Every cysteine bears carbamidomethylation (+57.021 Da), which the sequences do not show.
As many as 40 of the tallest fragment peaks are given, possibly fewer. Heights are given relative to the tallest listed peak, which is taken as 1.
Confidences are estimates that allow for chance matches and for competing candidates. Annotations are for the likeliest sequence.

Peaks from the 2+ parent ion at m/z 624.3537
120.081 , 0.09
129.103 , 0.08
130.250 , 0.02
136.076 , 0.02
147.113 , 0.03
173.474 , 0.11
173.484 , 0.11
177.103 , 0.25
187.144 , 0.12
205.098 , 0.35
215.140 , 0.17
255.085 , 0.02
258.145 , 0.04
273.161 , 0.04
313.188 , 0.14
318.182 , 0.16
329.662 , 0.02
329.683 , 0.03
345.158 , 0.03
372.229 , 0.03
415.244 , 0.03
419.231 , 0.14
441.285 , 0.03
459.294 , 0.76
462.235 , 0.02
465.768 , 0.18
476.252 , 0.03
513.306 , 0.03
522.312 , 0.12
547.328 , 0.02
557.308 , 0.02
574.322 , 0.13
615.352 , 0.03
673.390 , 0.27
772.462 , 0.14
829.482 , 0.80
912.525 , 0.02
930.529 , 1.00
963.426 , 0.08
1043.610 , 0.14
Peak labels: 147.113 is y1 +K; 459.294 is y4 +PSK; 574.322 is y5 +D; 673.390 is y6 +V; 772.462 is y7 +V; 829.482 is y8 +G; 415.244 is y8^2; 930.529 is y9 +T; 465.768 is y9^2; 1043.610 is y10 +I; 522.312 is y10^2; 205.098 is b2 +GF; 318.182 is b3 +I; 419.231 is b4 +T; 476.252 is b5 +G; 129.103 is y1-H2O; 441.285 is y4-H2O; 912.525 is y9-H2O; 513.306 is y10-H2O^2; 557.308 is b6-H2O; 177.103 is a2; 615.352 is prec-H2O^2; 187.144 is internal-IT-CO; 215.140 is internal-IT; 258.145 is internal-TGV; 313.188 is internal-PSK; 120.081 is imm F
Best match: GFITGVVDPSKK
Confidence in the match: 0.99
Lower-ranked matches: none close
Elemental formula: C57H94N14O17; Error: +0.6 ppm; Share of listed intensity explained: 91%; Bonds covered: 8 of 11; Taxon: Nitratidesulfovibrio vulgaris; Measured neutral mass: 1246.693 Da

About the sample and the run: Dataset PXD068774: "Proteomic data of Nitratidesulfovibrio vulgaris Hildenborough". Sample source (organism): Nitratidesulfovibrio vulgaris str. Hildenborough. Recorded for this sample: strain: Hildenborough DSM 644; material: whole cell pellet; treatment: no sulfamethoxazole; dose: 0 µM; medium: hydrogen, acetate, sulfate; time: day 31, late stationary phase; extract: tryptic digest of crude extract. Peptides were produced with trypsin as the protease. Mass spectrometer: Orbitrap Fusion. Fragmentation method: HCD.